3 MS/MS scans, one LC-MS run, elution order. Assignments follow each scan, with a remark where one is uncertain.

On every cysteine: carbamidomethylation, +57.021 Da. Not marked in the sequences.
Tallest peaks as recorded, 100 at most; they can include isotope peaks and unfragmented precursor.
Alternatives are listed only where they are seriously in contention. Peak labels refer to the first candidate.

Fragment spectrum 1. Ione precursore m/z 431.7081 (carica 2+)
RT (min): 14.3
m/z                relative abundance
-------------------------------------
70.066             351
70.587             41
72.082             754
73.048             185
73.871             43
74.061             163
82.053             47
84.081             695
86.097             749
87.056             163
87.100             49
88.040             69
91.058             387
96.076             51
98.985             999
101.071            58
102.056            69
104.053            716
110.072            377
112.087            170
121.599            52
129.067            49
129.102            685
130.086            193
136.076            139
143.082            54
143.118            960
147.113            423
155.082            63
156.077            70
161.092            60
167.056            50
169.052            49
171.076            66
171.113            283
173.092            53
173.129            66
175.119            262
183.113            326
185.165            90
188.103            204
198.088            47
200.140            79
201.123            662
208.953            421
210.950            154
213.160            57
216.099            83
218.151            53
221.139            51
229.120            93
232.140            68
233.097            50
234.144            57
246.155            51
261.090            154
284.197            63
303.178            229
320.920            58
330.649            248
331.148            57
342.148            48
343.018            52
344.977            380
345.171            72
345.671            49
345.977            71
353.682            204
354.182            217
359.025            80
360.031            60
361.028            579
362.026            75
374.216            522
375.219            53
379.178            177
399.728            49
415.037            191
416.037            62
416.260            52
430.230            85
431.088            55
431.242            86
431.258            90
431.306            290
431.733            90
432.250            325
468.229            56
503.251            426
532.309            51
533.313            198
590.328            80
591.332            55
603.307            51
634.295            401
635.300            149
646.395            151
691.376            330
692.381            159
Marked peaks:
* 175.119 = y1 +R
* 232.140 = y2 +G
* 303.178 = y3 +A
* 374.216 = y4 +A
* 503.251 = y5 +E
* 634.295 = y6 +M
* 229.120 = b2 +EV
* 342.148 = b3-18
* 102.056 = a1
* 201.123 = a2
* 72.082 = imm(V)
* 104.053 = imm(M)
* 112.087 = imm(R-17)
* 375.219 = y4 M+1
* 635.300 = y6 M+1
Sequence: EVMEAAGR (prob. 90%)
Formula: C34H59N11O13S | Explained intensity: 24% | Bonds covered: 6 of 7 | Neutral mass: 861.402 Da

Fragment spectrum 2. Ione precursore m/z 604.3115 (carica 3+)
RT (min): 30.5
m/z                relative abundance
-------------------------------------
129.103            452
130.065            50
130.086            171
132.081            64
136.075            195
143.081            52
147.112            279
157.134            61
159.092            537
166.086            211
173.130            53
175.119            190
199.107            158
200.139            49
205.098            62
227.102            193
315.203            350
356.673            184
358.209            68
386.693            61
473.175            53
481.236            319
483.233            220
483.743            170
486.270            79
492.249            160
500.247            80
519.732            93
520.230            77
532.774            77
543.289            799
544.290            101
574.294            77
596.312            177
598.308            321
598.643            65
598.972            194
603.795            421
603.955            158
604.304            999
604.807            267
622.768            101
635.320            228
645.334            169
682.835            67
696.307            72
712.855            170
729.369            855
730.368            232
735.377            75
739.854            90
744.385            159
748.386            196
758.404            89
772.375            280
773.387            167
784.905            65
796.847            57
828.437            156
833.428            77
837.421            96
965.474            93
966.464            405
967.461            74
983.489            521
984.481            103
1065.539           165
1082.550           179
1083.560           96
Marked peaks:
* 147.112 = y1 +K
* 315.203 = y3 +PA
* 486.270 = y5 +GN
* 543.289 = y6 +G
* 729.369 = y7 +W
* 828.437 = y8 +V
* 784.905 = y15(2+)
* 983.489 = b9
* 492.249 = b9(2+)
* 1082.550 = b10 +V
* 129.103 = y1-18
* 130.086 = y1-17
* 200.139 = y2-18
* 356.673 = y7-17(2+)
* 833.428 = y16-17(2+)
* 483.233 = b4-17
* 596.312 = b5-17
* 837.421 = b8-17
* 965.474 = b9-18
* 966.464 = b9-17
* 1065.539 = b10-17
* 532.774 = b10-18(2+)
* 682.835 = b13-18(2+)
* 739.854 = b14-18(2+)
* 598.308 = p-18(3+)
* 159.092 = imm(W)
* 544.290 = y6 M+1
* 598.643 = p-18(3+) M+1
* 730.368 = y7 M+1
* 967.461 = b9-17 M+1
* 1083.560 = b10 M+1
Sequence: QNTRIPSGEVWGGNPAK (prob. 90%)
Formula: C78H123N25O25 | Explained intensity: 54% | Bonds covered: 7 of 16 | Neutral mass: 1809.913 Da

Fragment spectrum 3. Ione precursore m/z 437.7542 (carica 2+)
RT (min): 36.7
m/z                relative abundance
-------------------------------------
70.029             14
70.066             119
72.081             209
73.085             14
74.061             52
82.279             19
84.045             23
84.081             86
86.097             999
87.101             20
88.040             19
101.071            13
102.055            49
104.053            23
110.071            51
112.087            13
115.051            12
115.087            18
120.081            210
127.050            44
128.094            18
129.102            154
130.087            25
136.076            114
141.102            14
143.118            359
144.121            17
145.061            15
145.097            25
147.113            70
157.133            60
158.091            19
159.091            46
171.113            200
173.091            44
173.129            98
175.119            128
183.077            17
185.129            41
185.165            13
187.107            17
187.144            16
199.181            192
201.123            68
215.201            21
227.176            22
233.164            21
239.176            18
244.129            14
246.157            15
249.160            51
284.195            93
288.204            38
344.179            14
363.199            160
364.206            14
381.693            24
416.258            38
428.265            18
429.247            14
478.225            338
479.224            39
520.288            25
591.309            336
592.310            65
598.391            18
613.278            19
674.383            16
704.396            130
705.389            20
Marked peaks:
* 175.119 = y1 +R
* 363.199 = y3 +TS
* 478.225 = y4 +D
* 591.309 = y5 +I
* 704.396 = y6 +L
* 171.113 = b2 +GL
* 284.195 = b3 +L
* 158.091 = y1-17
* 143.118 = a2
* 199.181 = int(LL-28)
* 227.176 = int(LL)
* 74.061 = imm(T)
* 86.097 = imm(L/I)
* 88.040 = imm(D)
* 112.087 = imm(R-17)
* 87.101 = imm(L/I) M+1
* 144.121 = a2 M+1
* 479.224 = y4 M+1
* 592.310 = y5 M+1
Sequence: GLLIDTSR (prob. 70%)
Neutral mass: 873.494 Da

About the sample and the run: For digestion, trypsin was used. Data acquired on Q Exactive HF.